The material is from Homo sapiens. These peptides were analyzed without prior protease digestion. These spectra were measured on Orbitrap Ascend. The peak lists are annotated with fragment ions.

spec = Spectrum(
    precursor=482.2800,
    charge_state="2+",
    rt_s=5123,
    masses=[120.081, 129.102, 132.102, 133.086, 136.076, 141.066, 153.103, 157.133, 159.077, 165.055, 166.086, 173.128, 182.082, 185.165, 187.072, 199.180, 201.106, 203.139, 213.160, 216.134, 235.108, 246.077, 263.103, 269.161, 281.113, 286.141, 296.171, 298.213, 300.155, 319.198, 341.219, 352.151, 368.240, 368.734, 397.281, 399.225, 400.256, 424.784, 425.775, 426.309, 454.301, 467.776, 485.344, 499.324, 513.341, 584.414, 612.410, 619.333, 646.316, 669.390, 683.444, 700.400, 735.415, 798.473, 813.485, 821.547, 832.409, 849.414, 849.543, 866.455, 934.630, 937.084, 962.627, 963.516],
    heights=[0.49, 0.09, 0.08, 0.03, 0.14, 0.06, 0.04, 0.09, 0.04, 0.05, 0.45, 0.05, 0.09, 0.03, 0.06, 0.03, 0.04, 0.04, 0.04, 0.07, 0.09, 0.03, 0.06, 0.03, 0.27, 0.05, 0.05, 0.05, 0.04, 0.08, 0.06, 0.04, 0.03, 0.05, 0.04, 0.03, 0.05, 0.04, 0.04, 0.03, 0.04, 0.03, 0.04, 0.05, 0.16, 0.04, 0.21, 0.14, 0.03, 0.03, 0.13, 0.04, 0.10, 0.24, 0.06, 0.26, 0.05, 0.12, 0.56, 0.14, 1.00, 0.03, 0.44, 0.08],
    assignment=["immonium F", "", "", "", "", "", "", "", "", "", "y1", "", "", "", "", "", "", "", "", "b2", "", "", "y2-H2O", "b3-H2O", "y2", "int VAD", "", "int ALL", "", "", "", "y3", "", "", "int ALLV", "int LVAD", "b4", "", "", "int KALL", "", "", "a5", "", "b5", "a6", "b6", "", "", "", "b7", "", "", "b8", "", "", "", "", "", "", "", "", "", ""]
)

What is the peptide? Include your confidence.
SKALLVADF, confident, 99%

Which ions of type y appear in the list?
y1, y2 and y3.

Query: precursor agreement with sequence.
Against the calculated m/z of 482.2791, the error is +1.8 ppm.